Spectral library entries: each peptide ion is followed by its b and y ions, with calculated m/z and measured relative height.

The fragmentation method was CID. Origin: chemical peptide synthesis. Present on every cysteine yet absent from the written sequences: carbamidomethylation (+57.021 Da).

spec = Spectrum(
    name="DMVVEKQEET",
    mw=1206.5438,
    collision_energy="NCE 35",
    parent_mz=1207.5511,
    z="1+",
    peak_list=[(346.143,36,"b3+"),(378.151,1,"y3+"),(445.212,71,"b4+"),(506.209,16,"y4+"),(574.254,196,"b5+"),(634.304,224,"y5+"),(702.349,85,"b6+"),(763.347,228,"y6+"),(830.408,587,"b7+"),(862.415,160,"y7+"),(959.450,524,"b8+"),(961.484,73,"y8+"),(1088.493,1000,"b9+"),(1092.524,324,"y9+")]
)

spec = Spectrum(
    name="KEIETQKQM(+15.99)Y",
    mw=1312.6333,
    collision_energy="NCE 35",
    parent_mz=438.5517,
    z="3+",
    peak_list=[(182.081,174,"y1+"),(186.118,1,"b3++"),(250.639,4,"b4++"),(258.145,6,"b2+"),(293.139,7,"y4++"),(301.163,31,"b5++"),(329.117,29,"y2+"),(357.168,40,"y5++"),(365.193,17,"b6++"),(371.229,24,"b3+"),(407.692,59,"y6++"),(429.240,46,"b7++"),(457.175,19,"y3+"),(472.213,8,"y7++"),(493.269,109,"b8++"),(500.271,67,"b4+"),(528.755,7,"y8++"),(566.787,1000,"b9++"),(585.270,114,"y4+"),(593.276,14,"y9++"),(601.319,34,"b5+"),(713.329,26,"y5+"),(729.378,23,"b6+"),(814.376,3,"y6+"),(857.473,10,"b7+"),(943.419,1,"y7+"),(985.531,1,"b8+")]
)

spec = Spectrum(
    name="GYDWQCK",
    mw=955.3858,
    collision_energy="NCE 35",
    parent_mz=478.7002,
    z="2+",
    peak_list=[(147.113,17,"y1+"),(221.092,230,"b2+"),(307.143,108,"y2+"),(311.144,4,"y4++"),(336.119,168,"b3+"),(368.658,64,"y5++"),(435.202,135,"y3+"),(450.189,81,"y6++"),(522.198,61,"b4+"),(621.281,307,"y4+"),(650.257,53,"b5+"),(736.308,1000,"y5+"),(810.288,61,"b6+"),(899.372,1,"y6+")]
)

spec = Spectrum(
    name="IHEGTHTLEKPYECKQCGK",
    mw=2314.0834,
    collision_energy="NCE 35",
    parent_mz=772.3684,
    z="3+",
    peak_list=[(251.150,114,"b2+"),(364.165,24,"y3+"),(380.193,148,"b3+"),(390.678,15,"y6++"),(437.214,7,"b4+"),(445.230,9,"b8++"),(455.199,3,"y7++"),(492.223,31,"y4+"),(509.751,45,"b9++"),(538.262,39,"b5+"),(573.799,72,"b10++"),(585.258,228,"y9++"),(620.318,15,"y5+"),(622.325,45,"b11++"),(649.305,122,"y10++"),(675.321,31,"b6+"),(713.826,45,"y11++"),(776.369,5,"b7+"),(780.349,44,"y6+"),(820.892,75,"y13++"),(848.393,36,"b14++"),(889.422,194,"y14++"),(889.453,194,"b8+"),(909.392,62,"y7+"),(912.441,58,"b15++"),(939.945,71,"y15++"),(976.470,22,"b16++"),(1018.495,140,"b9+"),(1032.978,1000,"y17++"),(1056.485,22,"b17++"),(1072.455,62,"y8+"),(1084.996,34,"b18++"),(1101.507,8,"y18++"),(1146.590,60,"b10+"),(1169.508,207,"y9+"),(1243.643,16,"b11+"),(1297.603,29,"y10+"),(1406.706,4,"b12+"),(1426.645,19,"y11+"),(1539.729,3,"y12+")]
)

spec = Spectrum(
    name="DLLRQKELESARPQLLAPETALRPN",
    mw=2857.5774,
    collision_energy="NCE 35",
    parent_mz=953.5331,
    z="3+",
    peak_list=[(336.195,3,"y6++"),(342.202,13,"b3+"),(377.732,4,"b6++"),(386.215,10,"y3+"),(442.253,25,"b7++"),(449.243,9,"y8++"),(484.762,22,"y9++"),(498.303,97,"b4+"),(499.299,41,"y4+"),(541.304,14,"y10++"),(563.317,7,"b9++"),(570.336,29,"y5+"),(597.846,14,"y11++"),(626.362,44,"b5+"),(642.351,11,"b11++"),(671.383,229,"y6+"),(710.401,30,"y13++"),(720.402,282,"b12++"),(754.457,149,"b6+"),(768.928,67,"b13++"),(788.452,41,"y14++"),(800.426,24,"y7+"),(823.970,89,"y15++"),(867.487,1000,"y16++"),(883.500,318,"b7+"),(889.500,121,"b15++"),(897.479,315,"y8+"),(932.008,171,"y17++"),(946.042,21,"b16++"),(968.516,160,"y9+"),(981.560,378,"b17++"),(988.550,464,"y18++"),(996.584,50,"b8+"),(1030.087,37,"b18++"),(1053.071,103,"y19++"),(1081.600,151,"y10+"),(1094.608,847,"b19++"),(1117.119,135,"y20++"),(1125.626,448,"b9+"),(1145.132,45,"b20++"),(1180.650,284,"b21++"),(1181.148,284,"y21++"),(1194.684,81,"y11+"),(1212.658,29,"b10+"),(1237.192,131,"b22++"),(1259.198,6,"y22++"),(1283.695,60,"b11+"),(1315.740,15,"y23++"),(1322.743,11,"y12+"),(1363.769,5,"b24++"),(1419.795,257,"y13+"),(1439.797,9,"b12+"),(1536.849,3,"b13+"),(1575.897,2,"y14+"),(1646.934,6,"y15+"),(1664.908,3,"b14+"),(1733.966,1,"y16+"),(1777.992,1,"b15+"),(1976.092,1,"y18+")]
)

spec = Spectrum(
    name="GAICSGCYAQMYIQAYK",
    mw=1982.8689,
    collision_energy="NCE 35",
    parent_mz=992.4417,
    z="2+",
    peak_list=[(310.176,96,"y2+"),(381.213,292,"y3+"),(402.181,42,"b4+"),(489.213,82,"b5+"),(509.272,568,"y4+"),(546.234,68,"b6+"),(558.281,18,"y9++"),(622.356,629,"y5+"),(639.813,28,"y10++"),(706.265,69,"b7+"),(719.828,28,"y11++"),(748.339,18,"y12++"),(785.419,920,"y6+"),(869.328,302,"b8+"),(871.870,1000,"y14++"),(916.460,865,"y7+"),(928.412,785,"y15++"),(940.365,512,"b9+"),(963.931,317,"y16++"),(1044.518,796,"y8+"),(1068.424,368,"b10+"),(1115.555,785,"y9+"),(1199.464,480,"b11+"),(1278.619,508,"y10+"),(1362.528,507,"b12+"),(1438.649,287,"y11+"),(1475.612,593,"b13+"),(1495.671,439,"y12+"),(1582.703,457,"y13+"),(1603.670,297,"b14+"),(1674.707,264,"b15+"),(1742.734,66,"y14+"),(1837.771,215,"b16+"),(1855.818,12,"y15+")]
)

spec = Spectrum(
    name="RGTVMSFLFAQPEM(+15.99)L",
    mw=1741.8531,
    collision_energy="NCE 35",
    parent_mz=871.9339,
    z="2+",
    peak_list=[(279.137,39,"y2+"),(315.178,4,"b3+"),(390.197,11,"b7++"),(408.180,12,"y3+"),(414.246,14,"b4+"),(505.233,702,"y4+"),(520.273,7,"b9++"),(545.286,24,"b5+"),(619.821,2,"b11++"),(632.318,19,"b6+"),(633.291,134,"y5+"),(668.348,18,"b12++"),(704.328,116,"y6+"),(779.387,73,"b7+"),(806.387,188,"b14++"),(851.397,136,"y7+"),(892.471,151,"b8+"),(964.481,57,"y8+"),(1039.539,216,"b9+"),(1110.576,245,"b10+"),(1111.549,167,"y9+"),(1198.581,18,"y10+"),(1238.635,1000,"b11+"),(1329.622,9,"y11+"),(1335.688,3,"b12+"),(1428.690,4,"y12+"),(1464.730,34,"b13+"),(1529.738,1,"y13+")]
)

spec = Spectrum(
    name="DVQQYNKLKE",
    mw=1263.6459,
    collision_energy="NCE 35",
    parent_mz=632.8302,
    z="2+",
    peak_list=[(215.103,65,"b2+"),(276.155,192,"y2+"),(316.192,1,"y5++"),(343.161,96,"b3+"),(389.239,108,"y3+"),(397.724,8,"y6++"),(438.714,8,"b7++"),(471.220,79,"b4+"),(495.256,15,"b8++"),(517.334,660,"y4+"),(525.783,220,"y8++"),(559.304,77,"b9++"),(575.317,262,"y9++"),(634.283,1,"b5+"),(748.326,61,"b6+"),(794.441,307,"y6+"),(876.421,125,"b7+"),(922.499,220,"y7+"),(989.505,1000,"b8+"),(1050.558,67,"y8+"),(1117.600,47,"b9+"),(1149.626,1,"y9+")]
)

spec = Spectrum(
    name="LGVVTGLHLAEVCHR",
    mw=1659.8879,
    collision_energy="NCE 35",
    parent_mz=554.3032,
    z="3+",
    peak_list=[(171.113,22,"b2+"),(175.119,3,"y1+"),(236.608,1,"y3++"),(270.181,82,"b3+"),(286.142,11,"y4++"),(312.178,8,"y2+"),(350.663,3,"y5++"),(369.250,34,"b4+"),(386.182,13,"y6++"),(389.235,4,"b8++"),(442.724,20,"y7++"),(445.777,9,"b9++"),(470.297,26,"b5+"),(472.209,23,"y3+"),(481.295,32,"b10++"),(511.253,35,"y8++"),(527.319,14,"b6+"),(545.816,43,"b11++"),(567.795,21,"y9++"),(571.277,21,"y4+"),(596.306,188,"y10++"),(640.403,12,"b7+"),(646.830,481,"y11++"),(675.366,10,"b13++"),(696.364,1000,"y12++"),(700.320,28,"y5+"),(743.895,11,"b14++"),(745.898,310,"y13++"),(771.357,22,"y6+"),(774.409,447,"y14++"),(777.462,8,"b8+"),(884.441,11,"y7+"),(890.546,1,"b9+"),(961.583,7,"b10+"),(1021.500,3,"y8+"),(1090.625,4,"b11+"),(1134.584,1,"y9+"),(1189.694,1,"b12+"),(1191.605,1,"y10+"),(1349.725,1,"b13+"),(1391.721,1,"y12+")]
)

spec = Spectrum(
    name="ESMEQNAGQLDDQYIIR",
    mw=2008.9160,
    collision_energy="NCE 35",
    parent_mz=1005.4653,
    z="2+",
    peak_list=[(288.203,110,"y2+"),(348.122,13,"b3+"),(401.287,234,"y3+"),(477.165,48,"b4+"),(518.277,12,"y8++"),(564.350,237,"y4+"),(582.306,28,"y9++"),(605.224,62,"b5+"),(646.336,27,"y11++"),(692.409,193,"y5+"),(703.357,39,"y12++"),(719.266,82,"b6+"),(767.386,63,"y13++"),(790.304,166,"b7+"),(807.436,321,"y6+"),(831.908,91,"y14++"),(847.325,126,"b8+"),(897.428,154,"y15++"),(922.463,703,"y7+"),(975.384,210,"b9+"),(1035.547,705,"y8+"),(1088.468,167,"b10+"),(1163.605,252,"y9+"),(1203.495,175,"b11+"),(1220.627,1000,"y10+"),(1291.664,403,"y11+"),(1318.522,77,"b12+"),(1405.707,349,"y12+"),(1446.580,62,"b13+"),(1533.766,72,"y13+"),(1609.643,129,"b14+"),(1662.808,21,"y14+"),(1722.728,113,"b15+"),(1835.812,148,"b16+")]
)

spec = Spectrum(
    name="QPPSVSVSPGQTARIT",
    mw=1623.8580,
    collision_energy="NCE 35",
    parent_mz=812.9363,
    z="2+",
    peak_list=[(233.150,3,"y2+"),(323.171,3,"b3+"),(389.251,55,"y3+"),(410.203,4,"b4+"),(422.238,7,"y8++"),(460.288,74,"y4+"),(509.272,19,"b5+"),(515.288,10,"y10++"),(561.336,235,"y5+"),(596.304,27,"b6+"),(608.338,37,"y12++"),(689.394,45,"y6+"),(695.372,60,"b7+"),(700.381,417,"y14++"),(746.416,85,"y7+"),(748.907,92,"y15++"),(753.407,215,"b15++"),(782.404,100,"b8+"),(843.468,887,"y8+"),(879.457,19,"b9+"),(930.500,1000,"y9+"),(936.479,5,"b10+"),(1029.569,162,"y10+"),(1064.537,14,"b11+"),(1116.601,757,"y11+"),(1165.585,4,"b12+"),(1215.669,39,"y12+"),(1236.622,7,"b13+"),(1302.701,11,"y13+"),(1392.723,2,"b14+"),(1399.754,132,"y14+"),(1496.807,1,"y15+")]
)

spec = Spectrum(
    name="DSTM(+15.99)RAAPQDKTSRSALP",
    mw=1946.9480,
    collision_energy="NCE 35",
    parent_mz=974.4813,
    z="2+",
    peak_list=[(387.224,5,"y4+"),(451.149,2,"b4+"),(543.325,13,"y5+"),(600.323,3,"y11++"),(607.250,8,"b5+"),(609.283,3,"b11++"),(630.357,19,"y6+"),(635.841,2,"y12++"),(659.806,4,"b12++"),(678.288,8,"b6+"),(703.322,6,"b13++"),(731.405,30,"y7+"),(749.325,95,"b7+"),(749.410,95,"y14++"),(781.373,21,"b14++"),(824.889,11,"b15++"),(846.377,15,"b8+"),(859.500,840,"y8+"),(860.408,211,"b16++"),(916.950,1000,"b17++"),(916.968,1000,"y17++"),(974.436,4,"b9+"),(974.527,4,"y9+"),(1089.463,372,"b10+"),(1102.585,2,"y10+"),(1199.638,35,"y11+"),(1217.558,7,"b11+"),(1270.675,23,"y12+"),(1341.712,22,"y13+"),(1719.808,2,"b16+")]
)